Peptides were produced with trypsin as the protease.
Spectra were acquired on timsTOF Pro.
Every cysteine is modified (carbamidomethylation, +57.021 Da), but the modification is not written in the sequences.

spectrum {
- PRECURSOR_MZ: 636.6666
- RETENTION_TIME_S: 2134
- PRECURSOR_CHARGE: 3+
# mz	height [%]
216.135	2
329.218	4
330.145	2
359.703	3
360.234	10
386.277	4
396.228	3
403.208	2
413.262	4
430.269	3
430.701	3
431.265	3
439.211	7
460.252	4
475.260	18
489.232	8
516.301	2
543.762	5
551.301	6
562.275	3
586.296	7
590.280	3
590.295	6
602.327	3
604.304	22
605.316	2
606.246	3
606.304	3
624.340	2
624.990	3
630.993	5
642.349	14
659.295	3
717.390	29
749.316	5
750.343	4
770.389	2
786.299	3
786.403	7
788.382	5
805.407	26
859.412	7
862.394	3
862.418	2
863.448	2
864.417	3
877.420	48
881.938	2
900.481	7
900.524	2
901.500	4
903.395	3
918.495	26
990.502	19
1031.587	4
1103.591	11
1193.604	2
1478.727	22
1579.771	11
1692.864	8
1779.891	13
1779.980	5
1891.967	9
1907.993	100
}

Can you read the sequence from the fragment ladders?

A precursor at m/z 636.6666 with charge 3+ means a neutral mass of 1906.978 Da.

y series (read from the C-terminus; start 19.018, water plus a proton):
y? 360.234: +341.216 = an unread stretch
y? 475.260: +115.026 = D
y? 604.304: +129.044 = E
y? 717.390: +113.086 = L/I
y? 877.420: +160.030 = C(+57.02)
y? 990.502: +113.082 = L/I
y? 1103.591: +113.089 = L/I
y? 1478.727: +375.136 = an unread stretch
y? 1579.771: +101.044 = T
y? 1692.864: +113.093 = L/I
y? 1779.891: +87.027 = S
Last y ion to MH+: 128.09 = K

The b series is read from the N-terminus and starts from a proton (1.007):
b2 216.135: +215.128 = a gap consistent with K + S
b3 329.218: +113.083 = L/I
b4 430.269: +101.051 = T
b6 642.349: +212.080 = a gap consistent with D + P
b7 805.407: +163.058 = Y
b8 918.495: +113.088 = L/I
b9 1031.587: +113.092 = L/I

Combined: KSLT(212.080 Da)YLLCLED(341.216 Da). These steps give only the mass of each gap. L is written for L/I.

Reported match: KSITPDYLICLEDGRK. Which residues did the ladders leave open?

Gap 212.080 -> PD (212.080)
Gap 341.216 -> GRK (341.218)
Calculated mass 1906.982 Da; observed 1906.978 Da.

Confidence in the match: very strong, 99%
Fragment ions: b2 at 216.135; b3 at 329.218; y3 at 360.234; b7++ at 403.208; b4 at 430.269; y7-NH3++ at 430.701; y7++ at 439.211; y4 at 475.260; int. PDYL at 489.232; b9++ at 516.301; y5-H2O at 586.296; y5 at 604.304; b6-H2O at 624.340; p-NH3+++ at 630.993; b6 at 642.349; y6 at 717.390; b7-NH3 at 788.382; b7 at 805.407; y7-H2O at 859.412; y7 at 877.420; y15-NH3++ at 881.938; b8-H2O at 900.481; b8 at 918.495; y8 at 990.502; b9 at 1031.587; y9 at 1103.591; y12 at 1478.727; y13 at 1579.771; y14 at 1692.864; y15 at 1779.891; p at 1907.993